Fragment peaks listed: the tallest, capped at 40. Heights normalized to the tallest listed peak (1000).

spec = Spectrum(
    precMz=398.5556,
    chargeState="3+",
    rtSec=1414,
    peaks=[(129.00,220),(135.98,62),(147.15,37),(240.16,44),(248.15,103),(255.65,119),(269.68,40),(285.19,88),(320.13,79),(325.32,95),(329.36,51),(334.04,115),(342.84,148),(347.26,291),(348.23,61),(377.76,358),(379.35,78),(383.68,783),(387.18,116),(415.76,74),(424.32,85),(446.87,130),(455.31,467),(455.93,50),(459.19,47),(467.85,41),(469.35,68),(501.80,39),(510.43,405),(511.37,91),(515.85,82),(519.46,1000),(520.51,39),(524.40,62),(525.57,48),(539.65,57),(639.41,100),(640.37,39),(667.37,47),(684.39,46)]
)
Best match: [+57.0215]-VKVGNEYVTK
Match confidence: 0.70
Other contenders: VK[+57.0215]VGNEYVTK, 0.15; other, 0.15
These differ only in where the modification sits.
Observed mass: 1192.645 Da
Ions assigned, assuming the first:
147.15	y1
248.15	y2
255.65	y4++
285.19	b2
320.13	y5++
342.84	b6++
347.26	y3
424.32	b7++ or b4-NH3
455.31	y8++
510.43	y4
511.37	y4 isotope
519.46	y9++
524.40	b9++
639.41	y5
640.37	y5 isotope
667.37	b6-NH3
684.39	b6

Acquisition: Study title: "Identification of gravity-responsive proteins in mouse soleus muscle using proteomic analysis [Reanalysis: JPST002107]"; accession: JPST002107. This sample is of Mus musculus origin. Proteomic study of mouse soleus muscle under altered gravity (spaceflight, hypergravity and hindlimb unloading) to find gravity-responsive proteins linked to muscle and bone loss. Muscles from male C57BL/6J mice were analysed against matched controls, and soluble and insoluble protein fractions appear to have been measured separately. The digest was prepared with trypsin. Setup: LTQ Orbitrap Elite, CID. Fragment m/z values are accurate only to about 0.5.